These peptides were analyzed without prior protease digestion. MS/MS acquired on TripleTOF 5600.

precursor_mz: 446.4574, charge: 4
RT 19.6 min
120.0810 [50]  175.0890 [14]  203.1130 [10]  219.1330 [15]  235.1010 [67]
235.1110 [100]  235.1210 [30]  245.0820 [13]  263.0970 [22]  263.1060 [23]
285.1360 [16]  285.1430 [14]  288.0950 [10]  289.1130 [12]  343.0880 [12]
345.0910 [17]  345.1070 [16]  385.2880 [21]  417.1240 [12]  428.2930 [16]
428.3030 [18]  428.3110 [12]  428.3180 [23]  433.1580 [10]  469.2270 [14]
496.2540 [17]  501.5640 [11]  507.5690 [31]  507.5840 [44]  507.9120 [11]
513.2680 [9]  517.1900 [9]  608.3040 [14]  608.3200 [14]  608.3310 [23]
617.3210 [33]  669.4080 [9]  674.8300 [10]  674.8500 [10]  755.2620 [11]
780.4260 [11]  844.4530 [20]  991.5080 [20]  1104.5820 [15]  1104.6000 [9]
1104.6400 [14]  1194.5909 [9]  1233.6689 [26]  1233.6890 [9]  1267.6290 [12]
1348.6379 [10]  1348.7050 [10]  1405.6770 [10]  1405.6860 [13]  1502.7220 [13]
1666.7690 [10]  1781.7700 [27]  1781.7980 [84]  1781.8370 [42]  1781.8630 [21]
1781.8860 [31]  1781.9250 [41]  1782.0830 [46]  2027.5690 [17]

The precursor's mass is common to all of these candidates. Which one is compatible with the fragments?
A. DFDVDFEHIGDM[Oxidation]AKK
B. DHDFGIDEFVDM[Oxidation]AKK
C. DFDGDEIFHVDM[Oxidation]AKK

DFDGDEIFHVDM[Oxidation]AKK, listed as C. How many b and y ions does each candidate match? 5 for A, 1 for B and 13 for C.

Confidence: 99%
Matched peaks: immonium F 120.0810, a2 235.1110, b2 263.1060, b4-H2O 417.1240, y12^3+ 469.2270, y8^2+ 496.2540, y13^3+ 507.5690, y13^3+ isotope 507.9120, y5 608.3040, y10-H2O^2+ 608.3200, y10^2+ 617.3210, y11^2+ 674.8300, y7-CH4SO 780.4260, y7 844.4530, y8 991.5080, y9 1104.5820, y10 1233.6689, y11 1348.6379, y12 1405.6770, y13-H2O 1502.7220